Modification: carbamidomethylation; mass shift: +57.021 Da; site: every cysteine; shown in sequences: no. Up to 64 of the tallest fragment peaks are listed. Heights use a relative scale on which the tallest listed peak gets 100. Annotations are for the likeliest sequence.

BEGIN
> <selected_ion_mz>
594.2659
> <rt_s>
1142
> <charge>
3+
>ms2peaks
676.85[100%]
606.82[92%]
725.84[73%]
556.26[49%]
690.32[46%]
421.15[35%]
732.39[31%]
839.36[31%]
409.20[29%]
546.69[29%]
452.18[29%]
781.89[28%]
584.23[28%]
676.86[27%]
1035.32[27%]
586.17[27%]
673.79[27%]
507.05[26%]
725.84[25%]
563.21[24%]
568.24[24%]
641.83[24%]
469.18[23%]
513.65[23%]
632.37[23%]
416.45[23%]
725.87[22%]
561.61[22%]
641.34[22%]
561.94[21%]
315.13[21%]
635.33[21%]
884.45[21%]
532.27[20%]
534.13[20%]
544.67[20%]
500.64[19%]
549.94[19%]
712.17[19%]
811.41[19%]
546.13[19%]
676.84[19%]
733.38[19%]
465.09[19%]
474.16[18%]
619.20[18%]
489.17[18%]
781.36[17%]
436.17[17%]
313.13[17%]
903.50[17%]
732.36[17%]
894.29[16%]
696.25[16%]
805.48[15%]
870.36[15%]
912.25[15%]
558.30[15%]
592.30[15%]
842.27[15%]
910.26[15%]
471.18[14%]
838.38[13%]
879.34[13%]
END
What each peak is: y4 532.27 | y10 2+ 558.30 | y11 2+ 606.82 | y12 2+ 690.32 | y13 2+ 725.84 | b8 879.34 | y8-H2O 884.45 | y12-H3PO4 2+ 641.34 | y13-H3PO4 2+ 676.85 | b5-H3PO4 471.18 | b6-H3PO4 568.24 | b8-H3PO4 781.36 | precursor-H3PO4 3+ 561.61
Candidate: DSQAS[Phospho]PGRPSSVEEVR 0.90
PTMs: phosphorylation on S5
Chemical formula: C68H114N23O31P
Mass error: -1.7 ppm
Share of listed intensity explained: 30%
Cleavages seen: 6 of 15
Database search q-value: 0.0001
Protein match: Peroxisome proliferator-activated receptor gamma coactivator 1-beta (PPARGC1B, Q86YN6)
Position in protein: 380-395
Observed mass: 1779.776 Da
Order taken from the database: D1-Q3, G7-R8, P9-V12, E13-R16

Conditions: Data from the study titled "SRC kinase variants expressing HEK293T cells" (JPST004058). Source species: Homo sapiens. The sample: strain: HEK293T; material: cell lysate; extract: TiO2 phosphopeptide enrichment; genotype: GFP only (control). Digested with trypsin.